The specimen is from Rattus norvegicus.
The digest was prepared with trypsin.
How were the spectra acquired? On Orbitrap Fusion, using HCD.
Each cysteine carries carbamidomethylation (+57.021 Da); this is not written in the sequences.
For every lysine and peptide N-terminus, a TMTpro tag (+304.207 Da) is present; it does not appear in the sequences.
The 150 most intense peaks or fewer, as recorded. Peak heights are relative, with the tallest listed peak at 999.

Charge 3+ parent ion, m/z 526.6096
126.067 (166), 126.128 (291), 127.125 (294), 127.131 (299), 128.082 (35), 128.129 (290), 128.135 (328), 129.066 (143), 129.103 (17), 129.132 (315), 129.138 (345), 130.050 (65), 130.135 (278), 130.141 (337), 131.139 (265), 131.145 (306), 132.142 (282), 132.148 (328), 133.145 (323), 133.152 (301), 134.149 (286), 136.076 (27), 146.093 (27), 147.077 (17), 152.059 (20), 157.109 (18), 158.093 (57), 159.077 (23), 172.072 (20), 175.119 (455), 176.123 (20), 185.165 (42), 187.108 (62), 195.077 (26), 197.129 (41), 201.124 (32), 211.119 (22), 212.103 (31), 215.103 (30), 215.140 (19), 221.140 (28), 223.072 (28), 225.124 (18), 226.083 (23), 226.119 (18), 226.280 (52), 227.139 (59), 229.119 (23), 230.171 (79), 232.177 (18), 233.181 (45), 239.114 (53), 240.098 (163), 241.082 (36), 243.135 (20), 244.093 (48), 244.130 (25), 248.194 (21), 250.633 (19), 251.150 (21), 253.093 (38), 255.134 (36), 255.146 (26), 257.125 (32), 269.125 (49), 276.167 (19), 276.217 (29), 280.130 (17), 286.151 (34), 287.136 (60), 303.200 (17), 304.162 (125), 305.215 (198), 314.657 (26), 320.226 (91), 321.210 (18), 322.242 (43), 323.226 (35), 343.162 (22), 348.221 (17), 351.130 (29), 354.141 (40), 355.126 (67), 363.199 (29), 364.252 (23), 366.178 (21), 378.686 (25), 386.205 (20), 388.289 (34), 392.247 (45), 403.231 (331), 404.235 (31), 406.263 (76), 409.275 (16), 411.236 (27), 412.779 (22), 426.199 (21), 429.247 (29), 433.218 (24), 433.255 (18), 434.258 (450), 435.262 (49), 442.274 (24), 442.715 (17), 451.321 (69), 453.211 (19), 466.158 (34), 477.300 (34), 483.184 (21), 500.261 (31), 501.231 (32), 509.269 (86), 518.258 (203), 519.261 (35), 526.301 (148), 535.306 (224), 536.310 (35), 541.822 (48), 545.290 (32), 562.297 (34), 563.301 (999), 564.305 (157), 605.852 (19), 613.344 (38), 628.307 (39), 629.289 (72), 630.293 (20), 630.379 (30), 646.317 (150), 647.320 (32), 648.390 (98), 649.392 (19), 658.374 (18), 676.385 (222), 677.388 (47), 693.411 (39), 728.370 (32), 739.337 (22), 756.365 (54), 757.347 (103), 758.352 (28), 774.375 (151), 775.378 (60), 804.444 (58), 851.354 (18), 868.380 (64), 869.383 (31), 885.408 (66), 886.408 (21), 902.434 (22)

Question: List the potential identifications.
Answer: EELQQQDVER
Certainty: 99%

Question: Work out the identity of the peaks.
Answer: 563.30 (b2+), 175.12 (y1+), 434.26 (b1+), 129.14 (reporter ion), 130.14 (reporter ion), 403.23 (y3+), 132.15 (reporter ion), 128.14 (reporter ion), 133.15 (reporter ion), 129.13 (reporter ion), 131.15 (reporter ion), 133.15 (reporter ion), 127.13 (reporter ion), 127.13 (reporter ion), 126.13 (reporter ion), 128.13 (reporter ion), 134.15 (reporter ion), 132.14 (reporter ion), 130.14 (reporter ion), 131.14 (reporter ion), 535.31 (a2+), 676.39 (b3+), 518.26 (y4+), 305.22 (intact tag), 564.31 (b2+ isotope), 774.38 (y6+), 646.32 (y5+), 304.16 (y2+), 757.35 (y6-NH3+), 648.39 (a3+), 406.26 (a1+), 629.29 (y5-NH3+), 885.41 (y7-NH3+), 187.11 (internal DV-CO), 775.38 (y6+ isotope), 287.14 (y2-NH3+), 804.44 (b4+), 158.09 (y1-NH3+), 756.37 (y6-H2O+), 435.26 (b1+ isotope), 244.09 (internal QD), 677.39 (b3+ isotope), 628.31 (y5-H2O+), 536.31 (a2+ isotope), 519.26 (y4+ isotope), 286.15 (y2-H2O+), 201.12 (internal VE-CO), 647.32 (y5+ isotope), 257.13 (internal QQ), 545.29 (b2-H2O+), 501.23 (y4-NH3+), 404.24 (y3+ isotope), 215.10 (internal DV), 758.35 (y6-NH3+ isotope), 314.66 (y5-H2O++), 378.69 (y6-H2O++), 229.12 (internal VE), 902.43 (y7+), 343.16 (internal QDV), 886.41 (y7-NH3+ isotope), 176.12 (y1+ isotope), 386.21 (y3-NH3+), 630.29 (y5-NH3+ isotope), 243.14 (internal EL), 649.39 (a3+ isotope), 215.14 (internal EL-CO), 658.37 (b3-H2O+), 157.11 (y1-H2O+), 225.12 (internal EL-H2O), 442.72 (y7-H2O++)